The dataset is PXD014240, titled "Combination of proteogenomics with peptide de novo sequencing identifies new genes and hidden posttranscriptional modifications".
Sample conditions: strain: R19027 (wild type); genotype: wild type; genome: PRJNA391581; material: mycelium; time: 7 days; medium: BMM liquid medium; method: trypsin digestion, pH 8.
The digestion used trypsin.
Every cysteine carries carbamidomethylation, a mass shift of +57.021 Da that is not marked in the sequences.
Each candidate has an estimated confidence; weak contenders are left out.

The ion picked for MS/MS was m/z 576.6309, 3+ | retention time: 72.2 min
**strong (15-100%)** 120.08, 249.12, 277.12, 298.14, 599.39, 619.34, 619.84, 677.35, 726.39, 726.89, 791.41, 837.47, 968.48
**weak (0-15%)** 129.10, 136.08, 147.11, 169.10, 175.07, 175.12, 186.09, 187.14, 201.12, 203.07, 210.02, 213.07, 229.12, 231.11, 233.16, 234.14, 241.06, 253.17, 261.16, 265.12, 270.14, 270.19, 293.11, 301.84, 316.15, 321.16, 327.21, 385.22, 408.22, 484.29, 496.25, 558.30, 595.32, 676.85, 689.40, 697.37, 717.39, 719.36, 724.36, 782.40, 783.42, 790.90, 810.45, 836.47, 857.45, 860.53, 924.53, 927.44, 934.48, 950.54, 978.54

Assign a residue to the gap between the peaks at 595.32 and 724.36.
The residue mass of glutamate (E) is 129.04, which matches the gap of 129.04.

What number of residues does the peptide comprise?
14 residues.

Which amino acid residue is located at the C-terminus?
Arginine, i.e. R.

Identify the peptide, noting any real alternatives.
  FEVDLRPFEVASYR (confidence 99%)

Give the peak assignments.
120.08	imm. F
136.08	imm. Y
175.12	y1
201.12	internal-EV-CO
229.12	internal-EV
249.12	a2
270.19	internal-LR
277.12	b2
321.16	y2-NH3
385.22	internal-DLR
484.29	internal-VDLR
496.25	y4
595.32	y5
619.34	y10++
676.85	y11++
724.36	y6
726.39	y12++
782.40	y13-NH3++
790.90	y13++
857.45	b7
968.48	y8
Likely co-fragmented peptide: DSIFIPAFGGK/2 at m/z 576.31, with y1 147.11, b2 203.07, y3 261.16, b3 316.15, y4 408.22, y7 689.40, y8 836.47